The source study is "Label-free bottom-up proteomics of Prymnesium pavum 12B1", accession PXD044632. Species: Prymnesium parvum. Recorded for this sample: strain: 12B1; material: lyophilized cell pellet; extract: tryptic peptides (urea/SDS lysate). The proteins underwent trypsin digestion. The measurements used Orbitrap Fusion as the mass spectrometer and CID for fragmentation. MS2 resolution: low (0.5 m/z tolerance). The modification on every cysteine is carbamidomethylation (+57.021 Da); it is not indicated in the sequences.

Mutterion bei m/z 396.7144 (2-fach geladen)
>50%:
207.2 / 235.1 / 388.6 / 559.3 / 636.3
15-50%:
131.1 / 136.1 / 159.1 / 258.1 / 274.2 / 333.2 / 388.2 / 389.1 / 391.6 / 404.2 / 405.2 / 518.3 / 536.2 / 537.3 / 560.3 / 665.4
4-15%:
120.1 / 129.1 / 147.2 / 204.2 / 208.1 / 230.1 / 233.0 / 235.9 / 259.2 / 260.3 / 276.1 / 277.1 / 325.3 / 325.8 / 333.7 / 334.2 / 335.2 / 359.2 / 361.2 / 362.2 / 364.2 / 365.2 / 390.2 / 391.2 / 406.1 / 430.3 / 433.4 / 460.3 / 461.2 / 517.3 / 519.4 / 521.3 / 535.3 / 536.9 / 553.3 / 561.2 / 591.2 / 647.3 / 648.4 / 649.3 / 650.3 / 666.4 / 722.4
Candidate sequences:
- AGFLAGEK	fairly high, 90%
Theoretical neutral mass: 791.4178 Da; Error: -4.4 ppm; Matched intensity: 22%; From protein: Uncharacterized protein (AB1Y20_006577, A0AB34IY60); Species: Prymnesium parvum; Precursor neutral mass: 791.414 Da; Order not fixed by the main ion series: A1-L4, G6-E7
Interpreted peaks:
* 147.2 = y1
* 333.2 = y3
* 404.2 = y4
* 389.1 = b4
* 460.3 = b5
* 647.3 = y6-NH3
* 129.1 = b2 or y1-H2O
* 258.1 = b3-H2O or y2-H2O
* 276.1 = y2 or b3
* 361.2 = y7²⁺ or a4
* 517.3 = y5 or b6
* 388.6 = p-NH3²⁺
* 120.1 = imm(F)